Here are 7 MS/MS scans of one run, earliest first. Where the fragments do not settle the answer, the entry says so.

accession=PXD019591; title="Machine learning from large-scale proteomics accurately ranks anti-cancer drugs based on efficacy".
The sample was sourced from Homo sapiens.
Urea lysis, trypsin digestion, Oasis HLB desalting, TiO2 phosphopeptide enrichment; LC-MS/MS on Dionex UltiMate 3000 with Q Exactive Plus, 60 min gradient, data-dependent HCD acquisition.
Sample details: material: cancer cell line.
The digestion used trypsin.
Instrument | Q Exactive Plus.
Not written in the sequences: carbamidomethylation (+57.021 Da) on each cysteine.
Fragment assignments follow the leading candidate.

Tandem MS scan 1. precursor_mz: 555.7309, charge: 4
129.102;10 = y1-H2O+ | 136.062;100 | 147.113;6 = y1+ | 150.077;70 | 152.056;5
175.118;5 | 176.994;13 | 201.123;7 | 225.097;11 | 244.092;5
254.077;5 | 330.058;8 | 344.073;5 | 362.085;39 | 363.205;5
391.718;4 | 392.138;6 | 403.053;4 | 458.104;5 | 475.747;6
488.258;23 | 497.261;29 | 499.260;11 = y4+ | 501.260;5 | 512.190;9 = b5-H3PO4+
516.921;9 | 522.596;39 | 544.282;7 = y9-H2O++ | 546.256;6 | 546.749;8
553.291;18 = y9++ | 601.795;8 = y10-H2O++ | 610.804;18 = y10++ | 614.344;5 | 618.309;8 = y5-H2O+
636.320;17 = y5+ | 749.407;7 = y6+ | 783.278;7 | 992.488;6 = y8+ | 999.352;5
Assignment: MSHS(+79.97)SSSDTDINEIHTNHK
How sure: doubtful, 25%
Next best: MSHSS(+79.97)SSDTDINEIHTNHK (doubtful, 20%); MSHSSSS(+79.97)DTDINEIHTNHK (doubtful, 15%); MS(+79.97)HSSSSDTDINEIHTNHK (doubtful, 15%)

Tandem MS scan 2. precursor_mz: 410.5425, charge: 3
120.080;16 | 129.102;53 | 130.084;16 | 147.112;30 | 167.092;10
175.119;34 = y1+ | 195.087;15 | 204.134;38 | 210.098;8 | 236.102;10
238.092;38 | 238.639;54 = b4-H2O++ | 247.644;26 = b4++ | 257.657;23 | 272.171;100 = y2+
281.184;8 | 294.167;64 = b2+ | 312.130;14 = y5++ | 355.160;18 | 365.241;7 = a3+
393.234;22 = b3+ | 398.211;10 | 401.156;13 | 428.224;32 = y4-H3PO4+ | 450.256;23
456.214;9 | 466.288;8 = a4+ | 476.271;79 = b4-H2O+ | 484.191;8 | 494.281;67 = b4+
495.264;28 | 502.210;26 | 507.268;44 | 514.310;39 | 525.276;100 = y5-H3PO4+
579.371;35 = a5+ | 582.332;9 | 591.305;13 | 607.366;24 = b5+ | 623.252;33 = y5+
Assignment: RHVTLPSS(+79.97)PR
How sure: fairly confident, 85%
Next best: RHVTLPS(+79.97)SPR (doubtful, 10%)
Protein's organism: Homo sapiens

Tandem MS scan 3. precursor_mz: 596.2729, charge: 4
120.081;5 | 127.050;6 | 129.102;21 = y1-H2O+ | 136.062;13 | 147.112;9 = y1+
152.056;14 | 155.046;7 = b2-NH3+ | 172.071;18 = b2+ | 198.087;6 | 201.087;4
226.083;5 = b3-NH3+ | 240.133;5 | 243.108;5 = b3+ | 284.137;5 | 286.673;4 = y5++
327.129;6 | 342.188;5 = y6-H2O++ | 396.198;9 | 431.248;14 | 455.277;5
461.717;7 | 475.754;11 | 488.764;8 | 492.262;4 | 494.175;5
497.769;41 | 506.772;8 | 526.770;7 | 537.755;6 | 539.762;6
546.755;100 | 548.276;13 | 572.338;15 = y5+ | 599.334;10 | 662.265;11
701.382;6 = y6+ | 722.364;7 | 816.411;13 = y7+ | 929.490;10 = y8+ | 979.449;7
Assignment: GNAEGS(+79.97)SDEEGKLVIDEPAKEK
How sure: tentative, 45%
Next best: GNAEGSS(+79.97)DEEGKLVIDEPAKEK (tentative, 45%)
Protein's organism: Homo sapiens

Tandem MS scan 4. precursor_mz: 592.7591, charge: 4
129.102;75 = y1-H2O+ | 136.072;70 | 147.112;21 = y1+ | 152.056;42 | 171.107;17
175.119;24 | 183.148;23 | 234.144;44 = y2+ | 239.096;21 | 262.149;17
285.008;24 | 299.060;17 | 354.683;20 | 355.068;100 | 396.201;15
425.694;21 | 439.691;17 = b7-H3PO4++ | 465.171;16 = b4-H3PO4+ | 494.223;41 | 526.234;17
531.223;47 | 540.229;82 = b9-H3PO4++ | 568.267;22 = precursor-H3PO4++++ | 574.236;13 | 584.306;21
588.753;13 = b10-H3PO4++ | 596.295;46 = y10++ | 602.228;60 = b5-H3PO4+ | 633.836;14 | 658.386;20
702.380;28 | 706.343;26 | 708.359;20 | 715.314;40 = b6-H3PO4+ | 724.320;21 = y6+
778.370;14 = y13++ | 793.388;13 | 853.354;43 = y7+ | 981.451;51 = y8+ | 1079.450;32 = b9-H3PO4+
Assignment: S(+79.97)EEHHLYSNPIKEEMTESK
How sure: confident, 99%
Protein's organism: Homo sapiens

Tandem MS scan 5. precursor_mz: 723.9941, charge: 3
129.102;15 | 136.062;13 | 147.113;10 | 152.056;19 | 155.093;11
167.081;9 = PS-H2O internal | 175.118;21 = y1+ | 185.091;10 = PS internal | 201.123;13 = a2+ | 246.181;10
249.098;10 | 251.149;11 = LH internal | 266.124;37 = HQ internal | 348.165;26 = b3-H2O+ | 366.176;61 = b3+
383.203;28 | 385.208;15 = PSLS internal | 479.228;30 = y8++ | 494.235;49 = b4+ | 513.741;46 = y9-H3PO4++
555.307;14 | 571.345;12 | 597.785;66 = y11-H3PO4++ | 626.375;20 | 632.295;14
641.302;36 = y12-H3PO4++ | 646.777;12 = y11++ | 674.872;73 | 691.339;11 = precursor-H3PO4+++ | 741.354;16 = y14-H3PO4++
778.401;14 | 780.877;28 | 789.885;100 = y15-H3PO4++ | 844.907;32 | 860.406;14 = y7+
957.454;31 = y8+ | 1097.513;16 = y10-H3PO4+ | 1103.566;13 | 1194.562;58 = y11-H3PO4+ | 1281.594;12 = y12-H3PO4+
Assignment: DLHQPSLSPAS(+79.97)PHSQGFER
How sure: confident, 99%
Protein's organism: Homo sapiens

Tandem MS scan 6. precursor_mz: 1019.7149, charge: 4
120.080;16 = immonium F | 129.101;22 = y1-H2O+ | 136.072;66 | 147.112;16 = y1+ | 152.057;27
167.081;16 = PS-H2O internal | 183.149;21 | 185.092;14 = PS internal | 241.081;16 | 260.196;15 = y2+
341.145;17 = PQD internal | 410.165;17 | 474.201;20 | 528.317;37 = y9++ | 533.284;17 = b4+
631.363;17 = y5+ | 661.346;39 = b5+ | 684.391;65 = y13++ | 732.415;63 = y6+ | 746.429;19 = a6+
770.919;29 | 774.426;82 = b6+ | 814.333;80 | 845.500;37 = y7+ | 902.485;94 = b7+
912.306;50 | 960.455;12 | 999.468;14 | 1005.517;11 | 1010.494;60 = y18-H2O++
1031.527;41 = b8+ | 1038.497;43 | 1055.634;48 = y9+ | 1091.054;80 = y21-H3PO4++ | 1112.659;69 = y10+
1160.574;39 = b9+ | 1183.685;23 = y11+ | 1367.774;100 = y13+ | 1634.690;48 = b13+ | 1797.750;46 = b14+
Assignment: RTFQQIQEEEDDDYPGSYS(+79.97)PQDPSAGPLLTEELIK
How sure: leaning, 75%
Next best: RTFQQIQEEEDDDYPGS(+79.97)YSPQDPSAGPLLTEELIK (doubtful, 20%)
Protein's organism: Homo sapiens

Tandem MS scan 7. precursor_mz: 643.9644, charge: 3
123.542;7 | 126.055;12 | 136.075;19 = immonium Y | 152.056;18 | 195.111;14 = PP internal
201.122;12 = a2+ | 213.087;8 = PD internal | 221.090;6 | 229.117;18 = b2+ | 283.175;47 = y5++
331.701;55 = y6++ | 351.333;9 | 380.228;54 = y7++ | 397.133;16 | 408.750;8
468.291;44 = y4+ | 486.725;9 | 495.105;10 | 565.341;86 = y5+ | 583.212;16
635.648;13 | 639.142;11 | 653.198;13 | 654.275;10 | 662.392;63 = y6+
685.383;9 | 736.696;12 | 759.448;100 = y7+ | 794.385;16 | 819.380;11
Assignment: DLYPDS(+79.97)DWVPPPPPVR
How sure: leaning, 80%
Next best: DLY(+79.97)PDSDWVPPPPPVR (doubtful, 10%)
Protein's organism: Homo sapiens